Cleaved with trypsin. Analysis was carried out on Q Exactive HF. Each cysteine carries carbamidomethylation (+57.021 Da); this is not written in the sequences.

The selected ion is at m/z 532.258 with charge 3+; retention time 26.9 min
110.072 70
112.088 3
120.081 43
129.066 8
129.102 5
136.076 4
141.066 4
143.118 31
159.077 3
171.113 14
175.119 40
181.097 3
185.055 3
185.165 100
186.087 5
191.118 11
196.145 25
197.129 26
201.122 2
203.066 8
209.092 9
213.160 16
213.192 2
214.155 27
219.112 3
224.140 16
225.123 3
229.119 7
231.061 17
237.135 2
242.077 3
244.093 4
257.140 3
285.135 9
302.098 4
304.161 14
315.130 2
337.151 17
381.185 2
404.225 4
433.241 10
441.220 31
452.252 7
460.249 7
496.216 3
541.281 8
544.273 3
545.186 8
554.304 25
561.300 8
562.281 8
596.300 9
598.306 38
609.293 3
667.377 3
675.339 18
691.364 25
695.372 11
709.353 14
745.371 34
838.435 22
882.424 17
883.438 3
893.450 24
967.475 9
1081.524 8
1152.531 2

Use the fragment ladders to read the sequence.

The precursor appears at m/z 532.258 with charge 3+; its neutral mass is 1593.752 Da.

y ions in order from the C-terminus, measured from water plus a proton (19.018):
y1 175.119: +156.101 = R
y2 304.161: +129.042 = E
y3 441.220: +137.059 = H
y4 554.304: +113.084 = L/I
y5 691.364: +137.060 = H
y6 838.435: +147.071 = F
y7 967.475: +129.040 = E
y8 1081.524: +114.049 = N
Interval from the last y ion to the full peptide (MH+): 513.24 = an unassigned stretch

Together the steps give <513.24>NEFHLHER, with each open stretch written as its mass. Leu and Ile weigh the same, so both are written L.

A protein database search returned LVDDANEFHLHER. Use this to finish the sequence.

513.24 = LVDDA (calculated 513.243)
Whole peptide: calculated 1593.754 Da, measured 1593.752.

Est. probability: 0.99
Annotated peaks:
  185.165 a2
  110.072 imm(H)
  120.081 imm(F)
  175.119 y1
  441.220 y3
  691.364 y5
  554.304 y4
  838.435 y6
  231.061 internal DD
  213.160 b2
  304.161 y2
  967.475 y7
  285.135 internal FH
  203.066 internal DD-CO
  1081.524 y8
  186.087 internal AN
  302.098 internal DDA
  244.093 internal NE
  257.140 internal FH-CO
  112.088 imm(R-NH3)
  315.130 internal ANE
Looks chimeric with: QLLDSGVHFGHQTR, 3+, precursor 532.27. Ions: y3 404.225, y4 541.281, y5 598.306, y6 745.371